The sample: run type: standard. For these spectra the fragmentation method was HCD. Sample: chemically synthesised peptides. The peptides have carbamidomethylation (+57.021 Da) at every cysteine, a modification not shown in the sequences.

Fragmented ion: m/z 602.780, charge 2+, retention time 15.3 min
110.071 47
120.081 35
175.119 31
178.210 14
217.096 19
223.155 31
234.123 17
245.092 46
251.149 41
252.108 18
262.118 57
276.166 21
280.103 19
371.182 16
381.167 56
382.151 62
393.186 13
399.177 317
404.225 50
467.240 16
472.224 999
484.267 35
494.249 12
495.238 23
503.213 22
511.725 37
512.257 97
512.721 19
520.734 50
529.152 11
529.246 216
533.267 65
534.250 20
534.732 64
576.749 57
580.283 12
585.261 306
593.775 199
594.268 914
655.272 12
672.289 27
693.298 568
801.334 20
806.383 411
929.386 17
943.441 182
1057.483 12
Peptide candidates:
1) FNHICEQTR [99%]
Modifications: only the fixed ones; Elemental formula: C50H77N17O16S; Calculated monoisotopic mass: 1203.5455 Da; Residues the ladder does not order: none
Assigned peaks:
mz,ion
472.224,y7++
594.268,p-NH3++
693.298,y5
806.383,y6
399.177,b3
529.246,y8++
593.775,p-H2O++
943.441,y7
512.257,b4
533.267,y4
382.151,b3-NH3
262.118,b2
381.167,b3-H2O
520.734,y8-NH3++
404.225,y3
110.071,imm(H)
245.092,b2-NH3
251.149,internal-HI
484.267,a4
120.081,imm(F)
223.155,internal-HI-CO
175.119,y1
672.289,b5
495.238,b4-NH3
276.166,y2
801.334,b6
252.108,internal-NH
929.386,b7
234.123,a2
371.182,a3
494.249,b4-H2O
1057.483,y8